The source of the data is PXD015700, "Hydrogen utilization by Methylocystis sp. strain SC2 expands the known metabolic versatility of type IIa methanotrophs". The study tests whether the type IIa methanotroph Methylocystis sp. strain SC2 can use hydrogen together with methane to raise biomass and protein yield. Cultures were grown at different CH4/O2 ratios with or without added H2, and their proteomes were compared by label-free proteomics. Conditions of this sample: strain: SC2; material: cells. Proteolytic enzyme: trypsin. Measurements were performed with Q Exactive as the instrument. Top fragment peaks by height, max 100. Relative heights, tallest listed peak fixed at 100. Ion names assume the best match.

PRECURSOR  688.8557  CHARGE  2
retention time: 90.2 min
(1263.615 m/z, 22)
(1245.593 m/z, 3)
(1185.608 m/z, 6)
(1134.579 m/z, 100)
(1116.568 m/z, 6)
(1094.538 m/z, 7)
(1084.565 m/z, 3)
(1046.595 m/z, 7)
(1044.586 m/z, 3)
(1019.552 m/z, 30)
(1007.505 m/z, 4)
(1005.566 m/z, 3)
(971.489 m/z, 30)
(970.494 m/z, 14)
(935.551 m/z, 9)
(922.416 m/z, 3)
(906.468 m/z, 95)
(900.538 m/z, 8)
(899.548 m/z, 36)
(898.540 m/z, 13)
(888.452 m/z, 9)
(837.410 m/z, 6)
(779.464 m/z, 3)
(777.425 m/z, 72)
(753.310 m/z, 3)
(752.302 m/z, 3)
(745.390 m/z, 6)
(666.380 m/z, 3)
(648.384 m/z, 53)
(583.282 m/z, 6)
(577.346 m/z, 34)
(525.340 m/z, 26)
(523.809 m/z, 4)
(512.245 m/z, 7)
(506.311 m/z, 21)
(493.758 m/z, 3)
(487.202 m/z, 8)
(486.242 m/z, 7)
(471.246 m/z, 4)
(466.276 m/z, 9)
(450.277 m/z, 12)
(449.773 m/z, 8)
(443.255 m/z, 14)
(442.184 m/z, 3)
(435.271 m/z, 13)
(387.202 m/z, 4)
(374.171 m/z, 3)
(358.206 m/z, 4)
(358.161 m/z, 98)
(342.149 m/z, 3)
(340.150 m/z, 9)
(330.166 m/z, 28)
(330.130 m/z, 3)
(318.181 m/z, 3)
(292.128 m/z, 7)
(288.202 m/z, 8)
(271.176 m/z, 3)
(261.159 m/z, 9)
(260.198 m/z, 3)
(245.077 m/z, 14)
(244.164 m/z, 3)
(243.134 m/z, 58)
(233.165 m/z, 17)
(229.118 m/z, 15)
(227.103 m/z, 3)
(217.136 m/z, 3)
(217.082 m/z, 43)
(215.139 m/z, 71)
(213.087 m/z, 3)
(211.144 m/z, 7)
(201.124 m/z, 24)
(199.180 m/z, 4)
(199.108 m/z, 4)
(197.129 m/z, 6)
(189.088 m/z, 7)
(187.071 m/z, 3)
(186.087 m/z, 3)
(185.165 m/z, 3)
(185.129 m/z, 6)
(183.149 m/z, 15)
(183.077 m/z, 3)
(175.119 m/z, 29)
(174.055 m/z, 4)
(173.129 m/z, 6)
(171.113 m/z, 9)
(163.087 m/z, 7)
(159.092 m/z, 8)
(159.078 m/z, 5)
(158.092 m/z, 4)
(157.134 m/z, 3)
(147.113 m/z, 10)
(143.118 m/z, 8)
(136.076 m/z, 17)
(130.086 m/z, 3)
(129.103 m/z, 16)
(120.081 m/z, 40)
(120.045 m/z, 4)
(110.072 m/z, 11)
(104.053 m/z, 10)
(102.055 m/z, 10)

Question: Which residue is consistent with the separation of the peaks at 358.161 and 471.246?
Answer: A difference of 113.085 is observed; it matches leucine or isoleucine (L/I), residue mass 113.084.

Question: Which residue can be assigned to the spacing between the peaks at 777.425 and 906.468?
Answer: Between the peaks lies a gap of 129.043, matching glutamate (E), for which the residue mass is 129.043.

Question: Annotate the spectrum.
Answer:
ion	m/z
y10	1134.579
b3	358.161
y8	906.468
y7	777.425
a2	215.139
b2	243.134
y6	648.384
internal ED-CO	217.082
Imm-F	120.081
y5	577.346
y9	1019.552
y1	175.119
a3	330.166
internal DL-CO	201.124
y11	1263.615
y4	506.311
internal FL-CO	233.165
internal DL	229.118
internal ED	245.077
y3	435.271
Imm-E	102.055
y8-H2O	888.452
b3-H2O	340.150
internal FL	261.159
y2	288.202
internal EDLE	487.202
y10-H2O	1116.568
b4	471.246
y1-NH3	158.092
internal EEA	330.130
y2-NH3	271.176

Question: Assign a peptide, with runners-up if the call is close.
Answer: IEDLEEAAAFLR
Probability: 99%
Runners-up: none close

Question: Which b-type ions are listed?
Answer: b2, b3 and b4.